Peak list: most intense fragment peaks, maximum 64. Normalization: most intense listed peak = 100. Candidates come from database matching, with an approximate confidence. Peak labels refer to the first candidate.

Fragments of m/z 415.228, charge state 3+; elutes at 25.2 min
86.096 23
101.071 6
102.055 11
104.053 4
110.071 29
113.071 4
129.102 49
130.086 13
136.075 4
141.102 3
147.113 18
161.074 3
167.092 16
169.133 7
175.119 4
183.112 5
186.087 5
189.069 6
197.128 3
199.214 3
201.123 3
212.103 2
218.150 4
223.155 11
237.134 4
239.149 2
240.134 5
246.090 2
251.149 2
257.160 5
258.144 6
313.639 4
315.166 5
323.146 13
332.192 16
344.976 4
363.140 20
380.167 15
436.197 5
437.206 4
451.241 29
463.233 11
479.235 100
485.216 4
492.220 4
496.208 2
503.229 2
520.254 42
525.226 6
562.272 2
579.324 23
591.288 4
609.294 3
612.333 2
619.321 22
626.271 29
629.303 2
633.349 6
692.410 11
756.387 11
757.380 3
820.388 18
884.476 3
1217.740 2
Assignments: {"y1": 147.113, "y4": 496.208, "y5": 609.294, "y7": 820.388, "b2": 197.128, "y1-H2O": 129.102, "y1-NH3": 130.086, "y7-CH4SO": 756.387, "a2": 169.133, "imm(L/I)": 86.096, "imm(M)": 104.053}
Candidate sequences:
* VPVKPNIDM[Oxidation]SK, 0.90
PTMs: oxidation on M9; Monoisotopic mass: 1242.6642 Da; Matched intensity: 22%; Bond coverage: 5 of 10; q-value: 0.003; Measured neutral mass: 1242.662 Da; Residues whose order the peaks leave open: V1-P2, V3-K4, P5-N6, D8-S10

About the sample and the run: The sample is from Schistosoma mansoni. Conditions of this sample: material: esophageal fragment of adult worm; time: adult, 45 days after mouse infection. The peptides result from digestion with trypsin. Acquisition was done on Q Exactive HF.